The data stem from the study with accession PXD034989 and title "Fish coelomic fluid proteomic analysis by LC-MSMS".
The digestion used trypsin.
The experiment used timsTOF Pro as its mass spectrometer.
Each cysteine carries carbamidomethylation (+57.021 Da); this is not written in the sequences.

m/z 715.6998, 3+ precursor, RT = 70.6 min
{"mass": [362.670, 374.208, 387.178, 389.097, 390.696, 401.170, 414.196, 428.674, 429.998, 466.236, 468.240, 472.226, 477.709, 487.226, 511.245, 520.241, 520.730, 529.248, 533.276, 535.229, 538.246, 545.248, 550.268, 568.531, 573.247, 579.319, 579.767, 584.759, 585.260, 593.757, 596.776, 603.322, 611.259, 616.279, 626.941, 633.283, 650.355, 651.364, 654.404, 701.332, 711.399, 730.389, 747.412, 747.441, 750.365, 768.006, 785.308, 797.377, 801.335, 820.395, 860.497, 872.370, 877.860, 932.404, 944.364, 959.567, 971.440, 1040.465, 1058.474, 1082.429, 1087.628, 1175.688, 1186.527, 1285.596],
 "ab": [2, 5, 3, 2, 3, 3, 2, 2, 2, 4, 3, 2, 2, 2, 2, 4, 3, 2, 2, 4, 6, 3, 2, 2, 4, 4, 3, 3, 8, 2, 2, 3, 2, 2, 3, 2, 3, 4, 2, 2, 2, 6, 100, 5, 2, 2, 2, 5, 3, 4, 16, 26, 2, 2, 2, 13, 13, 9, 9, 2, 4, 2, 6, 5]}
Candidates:
* GTYHNPMAVSQVLPALYQR	confident
Formula: C96H149N27O27S
Calculated monoisotopic mass: 2144.0837 Da
Mass error: -2.9 ppm
Intensity explained: 70%
Cleavages seen: 11 of 18
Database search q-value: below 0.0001
Precursor neutral mass: 2144.078 Da
Order taken from the database: G1-N5, P6-M7, Y17-R19
Peak assignments: 374.208: y6++; 401.170: b7++; 466.236: y3+; 477.709: b9-NH3++; 520.730: b10-H2O++; 545.248: a5+; 573.247: b5+; 579.319: y4+; 584.759: b11-H2O++; 585.260: b11-NH3++; 650.355: y5+; 730.389: y6-NH3+; 747.412: y6+; 801.335: b7+; 860.497: y7+; 872.370: b8+; 959.567: y8+; 971.440: b9+; 1040.465: b10-H2O+; 1058.474: b10+; 1087.628: y9+; 1186.527: b11+; 1285.596: b12+